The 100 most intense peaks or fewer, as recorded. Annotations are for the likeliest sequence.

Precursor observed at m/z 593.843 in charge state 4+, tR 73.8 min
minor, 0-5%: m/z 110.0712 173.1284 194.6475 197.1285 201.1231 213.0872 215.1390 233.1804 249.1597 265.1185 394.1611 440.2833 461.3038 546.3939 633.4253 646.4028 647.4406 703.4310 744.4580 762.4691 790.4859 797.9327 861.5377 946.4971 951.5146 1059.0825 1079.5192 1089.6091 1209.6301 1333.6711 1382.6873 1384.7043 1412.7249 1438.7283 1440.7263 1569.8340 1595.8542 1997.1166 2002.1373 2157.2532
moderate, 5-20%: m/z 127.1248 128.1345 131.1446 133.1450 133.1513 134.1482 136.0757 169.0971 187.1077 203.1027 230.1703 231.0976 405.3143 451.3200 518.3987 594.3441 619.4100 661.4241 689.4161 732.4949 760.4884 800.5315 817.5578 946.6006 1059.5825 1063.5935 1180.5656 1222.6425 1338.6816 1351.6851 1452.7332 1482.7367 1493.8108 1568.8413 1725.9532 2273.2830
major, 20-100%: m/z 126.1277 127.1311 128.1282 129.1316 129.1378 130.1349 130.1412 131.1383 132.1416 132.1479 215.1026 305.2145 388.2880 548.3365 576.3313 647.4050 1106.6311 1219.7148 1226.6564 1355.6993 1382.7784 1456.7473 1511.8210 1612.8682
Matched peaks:
y1 451.3200
y4 817.5578
y5 946.6006
y6 1106.6311
y7 1219.7148
y8 1382.7784
y9 1511.8210
y10 1612.8682
y11 1725.9532
y13 2273.2830
b2 215.1026
b3 647.4050
b4 760.4884
b5 861.5377
y4-NH3 800.5315
y6-NH3 1089.6091
y9-H2O 1493.8108
y10-NH3 1595.8542
y10-H2O++ 797.9327
a2 187.1077
a3 619.4100
a4 732.4949
IT-H2O internal 197.1285
TE-CO internal 203.1027
TE-H2O internal 213.0872
IT internal 215.1390
TE internal 231.0976
TEY internal 394.1611
K(tmtpro)I-CO internal 518.3987
K(tmtpro)I internal 546.3939
DK(tmtpro) internal 548.3365
K(tmtpro)IT internal 647.4406
DK(tmtpro)I internal 661.4241
DK(tmtpro)IT internal 762.4691
Y immonium 136.0757
intact tag 305.2145
tag reporter 126.1277
tag reporter 127.1248
tag reporter 127.1311
tag reporter 128.1282
tag reporter 128.1345
tag reporter 129.1316
tag reporter 129.1378
tag reporter 130.1349
tag reporter 130.1412
tag reporter 131.1383
tag reporter 131.1446
tag reporter 132.1416
tag reporter 132.1479
tag reporter 133.1450
tag reporter 133.1513
tag reporter 134.1482
Likeliest peptide: VDK(tmtpro)ITEYLC(cam)EPLRK(tmtpro) (0.99)
Molecular formula: C94[13C]14H180N22[15N]4O30S
Intensity explained: 72%
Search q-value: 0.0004
Order taken from the database: P11-R13

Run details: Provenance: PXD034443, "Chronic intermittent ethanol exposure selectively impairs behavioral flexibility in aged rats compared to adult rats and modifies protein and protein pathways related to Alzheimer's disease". Species sampled: Rattus norvegicus. Sample conditions: material: hippocampus; time: young adult (8 weeks old at start); tmt mix: ethanol gavage and water gavage rats; fraction: 6. The proteins were cleaved with trypsin. Instrument of acquisition: Q Exactive HF.